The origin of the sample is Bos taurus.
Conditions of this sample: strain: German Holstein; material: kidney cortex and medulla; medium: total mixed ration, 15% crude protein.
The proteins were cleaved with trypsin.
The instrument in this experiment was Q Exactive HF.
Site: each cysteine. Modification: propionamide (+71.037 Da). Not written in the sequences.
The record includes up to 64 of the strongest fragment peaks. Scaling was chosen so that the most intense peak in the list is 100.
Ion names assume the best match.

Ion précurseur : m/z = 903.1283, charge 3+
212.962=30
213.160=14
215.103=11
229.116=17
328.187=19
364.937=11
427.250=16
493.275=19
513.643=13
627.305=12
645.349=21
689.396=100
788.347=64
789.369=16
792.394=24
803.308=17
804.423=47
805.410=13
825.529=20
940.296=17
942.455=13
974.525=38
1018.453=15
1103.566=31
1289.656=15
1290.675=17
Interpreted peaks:
- y6, 689.396
- y7, 804.423
- y9, 974.525
- y10, 1103.566
- b7, 792.394
- b6, 645.349
- y4, 493.275
- b3, 328.187
- internal ID, 229.116
- b4, 427.250
- y12, 1289.656
- b2, 213.160
- internal DV, 215.103
Proposed peptides: {"VIDVFAM[Oxidation]PQSGTGVSVEAVDPVFQAK": "90%"}
Modified residues: oxidation on M7
Molecular formula: C121H191N29O39S
Calculated mass: 2706.3575 Da
Error: +2.1 ppm
Matched intensity: 59%
Source protein: 26S proteasome non-ATPase regulatory subunit 14 (PSMD14, Q17QP9)
Taxon: Bos taurus
Observed mass: 2706.363 Da